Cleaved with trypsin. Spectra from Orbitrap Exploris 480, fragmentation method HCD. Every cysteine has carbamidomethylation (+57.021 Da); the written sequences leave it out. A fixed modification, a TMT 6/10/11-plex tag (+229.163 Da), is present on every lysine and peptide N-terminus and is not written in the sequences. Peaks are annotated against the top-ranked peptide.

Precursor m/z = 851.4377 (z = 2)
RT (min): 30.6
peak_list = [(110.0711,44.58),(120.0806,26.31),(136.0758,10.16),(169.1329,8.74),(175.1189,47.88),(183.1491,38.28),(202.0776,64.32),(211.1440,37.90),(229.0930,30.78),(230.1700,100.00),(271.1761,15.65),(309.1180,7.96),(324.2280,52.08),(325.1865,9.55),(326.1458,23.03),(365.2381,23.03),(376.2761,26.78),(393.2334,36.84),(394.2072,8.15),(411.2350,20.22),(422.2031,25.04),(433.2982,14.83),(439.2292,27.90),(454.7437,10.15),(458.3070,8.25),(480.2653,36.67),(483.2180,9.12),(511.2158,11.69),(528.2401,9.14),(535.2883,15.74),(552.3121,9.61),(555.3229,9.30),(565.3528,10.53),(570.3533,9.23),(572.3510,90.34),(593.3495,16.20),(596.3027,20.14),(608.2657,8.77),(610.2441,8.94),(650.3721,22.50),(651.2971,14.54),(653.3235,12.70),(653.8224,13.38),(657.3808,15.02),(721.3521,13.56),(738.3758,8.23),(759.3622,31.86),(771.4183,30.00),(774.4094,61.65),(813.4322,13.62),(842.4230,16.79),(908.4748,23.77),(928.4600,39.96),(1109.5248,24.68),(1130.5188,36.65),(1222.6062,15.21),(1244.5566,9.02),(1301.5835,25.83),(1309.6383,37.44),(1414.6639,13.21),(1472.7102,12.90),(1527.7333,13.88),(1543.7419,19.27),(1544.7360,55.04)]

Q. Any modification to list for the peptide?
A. Negative.

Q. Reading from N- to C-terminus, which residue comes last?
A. R (arginine).

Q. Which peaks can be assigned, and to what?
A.
  175.1189 y1 +R
  458.3070 y4 +GII
  572.3510 y5 +N
  774.4094 y7 +SD
  1109.5248 y10 +GYD
  1222.6062 y11 +L
  1309.6383 y12 +S
  393.2334 b1 +Y
  480.2653 b2 +S
  593.3495 b3 +L
  650.3721 b4 +G
  813.4322 b5 +Y
  928.4600 b6 +D
  1130.5188 b8 +SD
  1244.5566 b9 +N
  1301.5835 b10 +G
  1414.6639 b11 +I
  271.1761 y2-NH3
  555.3229 y5-NH3
  365.2381 a1
  565.3528 a3
  842.4230 parent-H2O^2+
  136.0758 immonium Y
  230.1700 intact tag

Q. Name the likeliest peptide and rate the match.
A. YSLGYDSDNGIIR
Chance of being right: 99%

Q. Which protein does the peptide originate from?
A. SusC/RagA family TonB-linked outer membrane protein (EG352_09540, A0AAD1DW75, Chryseobacterium indologenes), residues 256 to 268; number of other genes with the same peptide: 1.

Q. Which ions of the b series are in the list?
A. b1, b2, b3, b4, b5, b6, b8, b9, b10 and b11.

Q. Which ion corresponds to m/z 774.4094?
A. m/z 774.4094 is due to y7, that is, the last 7 residues (SDNGIIR), charge 1+.